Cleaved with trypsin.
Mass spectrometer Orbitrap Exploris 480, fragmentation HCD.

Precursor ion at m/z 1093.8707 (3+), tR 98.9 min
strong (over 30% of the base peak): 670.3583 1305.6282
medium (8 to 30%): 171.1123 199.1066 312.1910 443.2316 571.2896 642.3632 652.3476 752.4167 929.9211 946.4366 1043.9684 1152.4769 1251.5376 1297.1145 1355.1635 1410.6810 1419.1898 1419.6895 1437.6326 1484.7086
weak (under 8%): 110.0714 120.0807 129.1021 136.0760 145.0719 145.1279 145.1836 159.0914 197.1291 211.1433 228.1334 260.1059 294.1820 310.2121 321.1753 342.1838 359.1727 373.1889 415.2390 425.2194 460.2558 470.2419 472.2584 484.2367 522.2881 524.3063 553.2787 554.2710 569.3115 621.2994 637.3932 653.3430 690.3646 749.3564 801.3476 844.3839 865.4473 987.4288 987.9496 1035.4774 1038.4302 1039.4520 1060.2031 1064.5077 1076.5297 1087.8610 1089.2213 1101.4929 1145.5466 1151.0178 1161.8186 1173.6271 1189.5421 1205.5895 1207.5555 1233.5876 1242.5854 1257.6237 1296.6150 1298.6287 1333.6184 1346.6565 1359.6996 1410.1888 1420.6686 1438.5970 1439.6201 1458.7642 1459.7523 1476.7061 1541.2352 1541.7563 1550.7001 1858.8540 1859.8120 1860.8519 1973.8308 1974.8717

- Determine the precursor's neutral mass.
  Take the m/z, subtract 1.00728, multiply what remains by 3, and you get 3278.590 Da.

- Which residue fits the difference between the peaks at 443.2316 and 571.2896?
  Here the gap is 128.0580, a match for glutamine (Q) with its residue mass of 128.0586.

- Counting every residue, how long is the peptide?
  Residues: 28.

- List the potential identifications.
  #1 TPLMQVPVLVDLN[Deamidated]GNHLWVNC[Carbamidomethyl]EQHYSSK (confidence 90%)
#2 TPLMQVPVLVDLNGN[Deamidated]HLWVNC[Carbamidomethyl]EQHYSSK (confidence 5%)

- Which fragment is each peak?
  321.1753 = y3+, 484.2367 = y4+, 621.2994 = y5+, 749.3564 = y6+, 1038.4302 = y8+, 1152.4769 = y9+, 1251.5376 = y10+, 1437.6326 = y11+, 1550.7001 = y12+, 844.3839 = y13++, 1858.8540 = y15+, 929.9211 = y15++, 1973.8308 = y16+, 987.4288 = y16++, 1043.9684 = y17++, 1101.4929 = y18++, 1151.0178 = y19++, 1207.5555 = y20++, 1305.6282 = y22++, 1355.1635 = y23++, 1419.1898 = y24++, 1484.7086 = y25++, 1541.2352 = y26++, 199.1066 = b2+, 312.1910 = b3+, 443.2316 = b4+, 571.2896 = b5+, 670.3583 = b6+, 865.4473 = b16++, 129.1021 = y1-H2O+, 1296.6150 = y22-H2O++, 1297.1145 = y22-NH3++, 1346.6565 = y23-NH3++, 1410.1888 = y24-H2O++, 1410.6810 = y24-NH3++, 294.1820 = b3-H2O+, 425.2194 = b4-H2O+, 553.2787 = b5-H2O+, 554.2710 = b5-NH3+, 652.3476 = b6-H2O+, 653.3430 = b6-NH3+, 1257.6237 = b22-NH3++, 171.1123 = a2+, 415.2390 = a4+, 642.3632 = a6+, 1087.8610 = precursor-H2O+++, 197.1291 = internal VP, 211.1433 = internal PL, 228.1334 = internal QV, 260.1059 = internal MQ, 310.2121 = internal PVL, 342.1838 = internal PLM, 359.1727 = internal MQV, 373.1889 = internal LMQ, 470.2419 = internal PLMQ, 472.2584 = internal LMQV, 524.3063 = internal PVLVD, 569.3115 = internal PLMQV, 637.3932 = internal PVLVDL, 110.0714 = imm H, 136.0760 = imm Y, 159.0914 = imm W, 1419.6895 = y24++ iso1

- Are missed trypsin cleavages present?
  No missed sites.

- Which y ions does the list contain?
  y3, y4, y5, y6, y8, y9, y10, y11, y12, y13, y15, y16, y17, y18, y19, y20, y22, y23, y24, y25 and y26.